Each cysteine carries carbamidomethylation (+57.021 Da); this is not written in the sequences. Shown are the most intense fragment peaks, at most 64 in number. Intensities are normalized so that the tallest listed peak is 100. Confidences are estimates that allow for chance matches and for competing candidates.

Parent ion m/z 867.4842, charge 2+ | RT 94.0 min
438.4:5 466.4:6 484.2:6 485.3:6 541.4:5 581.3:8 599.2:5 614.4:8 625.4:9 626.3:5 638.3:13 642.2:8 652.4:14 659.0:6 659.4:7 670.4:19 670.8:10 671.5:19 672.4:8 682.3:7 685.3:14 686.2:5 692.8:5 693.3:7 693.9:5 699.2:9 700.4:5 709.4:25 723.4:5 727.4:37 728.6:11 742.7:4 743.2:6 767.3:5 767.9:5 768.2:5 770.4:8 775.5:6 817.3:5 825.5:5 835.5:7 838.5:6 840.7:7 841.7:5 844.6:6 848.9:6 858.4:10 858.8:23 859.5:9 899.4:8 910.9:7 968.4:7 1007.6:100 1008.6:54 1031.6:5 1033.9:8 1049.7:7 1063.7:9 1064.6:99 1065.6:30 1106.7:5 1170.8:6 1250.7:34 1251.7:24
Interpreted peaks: 671.5 = y(7) | 1007.6 = y(11) | 1064.6 = y(12) | 1250.7 = y(13) | 484.2 = b(5) | 670.4 = b(6) | 727.4 = b(7) | 1063.7 = b(11) | 466.4 = b(5)-H2O | 652.4 = b(6)-H2O | 709.4 = b(7)-H2O | 858.8 = precursor-H2O++ | 672.4 = y(7) M+1 | 728.6 = b(7) M+1 | 1008.6 = y(11) M+1 | 1065.6 = y(12) M+1 | 1251.7 = y(13) M+1
Peptide: VLASLWGPPAAPVAASAR
Posterior probability: 0.90
PTMs: none; Theoretical neutral mass: 1732.9624 Da; Explained intensity: 62%; Protein match: Aldehyde reductase (AB1Y20_022684, A0AB34JGK0); Species: Prymnesium parvum; Measured neutral mass: 1732.954 Da; Order taken from the database: V1-L5, P8-A11, P12-R18

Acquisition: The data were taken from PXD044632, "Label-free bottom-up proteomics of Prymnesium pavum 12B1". organism=Prymnesium parvum. Experimental condition: strain: 12B1; material: lyophilized cell pellet; extract: tryptic peptides (urea/SDS lysate). Proteolysis was carried out with trypsin. Instrument: Orbitrap Fusion; fragmentation: CID. Fragments were measured at unit resolution, so match them within 0.5 m/z.